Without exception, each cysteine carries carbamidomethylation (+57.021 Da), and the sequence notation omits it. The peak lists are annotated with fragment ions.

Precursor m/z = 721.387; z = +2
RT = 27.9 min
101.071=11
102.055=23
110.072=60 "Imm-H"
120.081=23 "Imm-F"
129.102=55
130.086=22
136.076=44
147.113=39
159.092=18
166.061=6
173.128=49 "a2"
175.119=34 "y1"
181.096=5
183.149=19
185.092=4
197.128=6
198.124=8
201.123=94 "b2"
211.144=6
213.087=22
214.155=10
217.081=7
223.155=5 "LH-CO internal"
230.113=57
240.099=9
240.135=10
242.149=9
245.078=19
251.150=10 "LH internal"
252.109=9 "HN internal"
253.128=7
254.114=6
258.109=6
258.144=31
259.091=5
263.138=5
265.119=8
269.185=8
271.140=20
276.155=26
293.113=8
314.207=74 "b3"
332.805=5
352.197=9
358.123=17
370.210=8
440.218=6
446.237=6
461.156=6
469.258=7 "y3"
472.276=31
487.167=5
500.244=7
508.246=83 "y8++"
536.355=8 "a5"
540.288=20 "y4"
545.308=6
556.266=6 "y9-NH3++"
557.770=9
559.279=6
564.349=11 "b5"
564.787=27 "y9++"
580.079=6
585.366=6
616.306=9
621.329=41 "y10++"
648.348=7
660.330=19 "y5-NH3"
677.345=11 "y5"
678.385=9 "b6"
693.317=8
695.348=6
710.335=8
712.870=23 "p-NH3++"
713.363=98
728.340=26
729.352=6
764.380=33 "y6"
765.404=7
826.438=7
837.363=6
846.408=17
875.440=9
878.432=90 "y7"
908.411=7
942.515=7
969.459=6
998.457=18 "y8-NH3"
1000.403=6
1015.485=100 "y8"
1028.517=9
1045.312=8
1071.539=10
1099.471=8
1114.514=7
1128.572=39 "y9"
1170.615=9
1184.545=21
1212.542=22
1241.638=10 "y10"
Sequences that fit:
* SLLLHNSHAFFR	99%
Modifications: none
Formula: C67H100N20O16
Explained intensity: 48%
Taxon: Homo sapiens
Residues the ladder does not order: S1-L2

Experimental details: Organism of origin: Homo sapiens. Conditions of this sample: run type: fraction series; strain: Hep3B; material: cells; health: hepatocellular carcinoma; method: Q Exactive, data-dependent LC-MS/MS; fraction: fraction 19. Fragmentation was done with HCD.